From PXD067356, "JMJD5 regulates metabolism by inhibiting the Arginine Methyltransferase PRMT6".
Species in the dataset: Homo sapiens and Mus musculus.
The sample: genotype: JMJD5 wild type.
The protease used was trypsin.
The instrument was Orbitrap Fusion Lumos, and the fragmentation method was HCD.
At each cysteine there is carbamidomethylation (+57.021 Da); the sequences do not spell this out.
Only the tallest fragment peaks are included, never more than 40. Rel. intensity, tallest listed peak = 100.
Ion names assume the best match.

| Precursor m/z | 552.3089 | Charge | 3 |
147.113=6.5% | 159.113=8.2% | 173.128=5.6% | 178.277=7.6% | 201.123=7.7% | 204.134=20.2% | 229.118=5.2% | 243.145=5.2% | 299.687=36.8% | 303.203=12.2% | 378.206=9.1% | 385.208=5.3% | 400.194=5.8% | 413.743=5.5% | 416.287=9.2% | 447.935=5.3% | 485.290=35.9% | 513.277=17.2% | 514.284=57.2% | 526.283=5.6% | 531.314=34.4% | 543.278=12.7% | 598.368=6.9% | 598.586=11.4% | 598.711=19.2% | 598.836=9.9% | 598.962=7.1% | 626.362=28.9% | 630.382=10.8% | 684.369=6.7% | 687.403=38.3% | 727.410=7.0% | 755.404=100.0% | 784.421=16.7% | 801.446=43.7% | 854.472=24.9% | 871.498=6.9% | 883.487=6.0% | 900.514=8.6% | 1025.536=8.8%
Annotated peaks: y1+ = 147.113, int EV-CO = 201.123, y2+ = 204.134, int EV = 229.118, y3+ = 303.203, b7++ = 378.206, int GVDL = 385.208, b4+ = 400.194, y4+ = 416.287, b5+ = 513.277, y5-NH3+ = 514.284, y5+ = 531.314, a6+ = 598.368, b6+ = 626.362, y6+ = 630.382, y7+ = 687.403, a7+ = 727.410, b7+ = 755.404, y8-NH3+ = 784.421, y8+ = 801.446, b8+ = 854.472, y9-NH3+ = 883.487, y9+ = 900.514, b10+ = 1025.536
Top hit: AGDRLIEVNGVDLVGK
Certainty: 99%
Modifications: none | Mass error: -0.1 ppm | Matched intensity: 72% | Bonds covered: 12 of 15 | Protein match: Partitioning defective 3 homolog (PARD3, Q8TEW0) | Species: Homo sapiens | Precursor neutral mass: 1653.905 Da | Order not shown by the fragments: A1-R4